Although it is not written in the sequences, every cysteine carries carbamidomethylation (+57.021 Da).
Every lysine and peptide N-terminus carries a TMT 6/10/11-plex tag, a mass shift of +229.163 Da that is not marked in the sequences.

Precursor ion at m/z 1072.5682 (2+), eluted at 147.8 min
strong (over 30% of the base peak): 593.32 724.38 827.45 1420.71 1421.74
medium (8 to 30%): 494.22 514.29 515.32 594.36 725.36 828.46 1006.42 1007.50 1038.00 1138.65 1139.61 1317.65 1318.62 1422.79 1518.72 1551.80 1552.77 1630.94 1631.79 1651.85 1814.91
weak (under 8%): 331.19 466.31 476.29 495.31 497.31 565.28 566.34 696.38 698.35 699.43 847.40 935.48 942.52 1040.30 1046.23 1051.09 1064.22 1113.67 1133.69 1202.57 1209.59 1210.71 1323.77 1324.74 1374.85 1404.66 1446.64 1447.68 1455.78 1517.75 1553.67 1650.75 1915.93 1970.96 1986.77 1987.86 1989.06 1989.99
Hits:
  TYVMPNAPVDEAIPLER, 0.99
Share of listed intensity explained: 49% | Bond coverage: 12 of 16 | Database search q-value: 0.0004 | Protein match: Endonuclease G, mitochondrial (ENDOG, Q14249) | Location: 246-262 | Organism: Homo sapiens | Residues the ladder does not order: P8-V9, P14-R17
Assignments: 331.19 (b1), 466.31 (a2), 476.29 (b2-18), 494.22 (b2), 495.31 (b2 M+1), 497.31 (y4-17), 514.29 (y4), 565.28 (a3), 593.32 (b3), 594.36 (b3 M+1), 696.38 (a4), 698.35 (y6), 699.43 (y6 M+1), 724.38 (b4), 725.36 (b4 M+1), 827.45 (y7), 828.46 (y7 M+1), 935.48 (b6), 942.52 (y8), 1006.42 (b7), 1138.65 (y10), 1202.57 (b9), 1209.59 (y11), 1317.65 (b10), 1323.77 (y12), 1420.71 (y13), 1446.64 (b11), 1517.75 (b12), 1551.80 (y14), 1630.94 (b13), 1650.75 (y15)

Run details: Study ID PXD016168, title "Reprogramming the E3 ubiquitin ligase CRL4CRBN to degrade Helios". The sample comes from Homo sapiens. Recorded for this sample: run type: fraction series; strain: Jurkat; material: cells; health: T-cell acute lymphoblastic leukemia cell line; time: 4 hours; tmt channels: vehicle (DMSO) x3, ALV1 1 µM, ALV2 1 µM; fraction: 2. The digestion used trypsin. Run on Orbitrap Fusion Lumos, fragmented with CID. The fragment scans are low resolution (about ±0.5 m/z).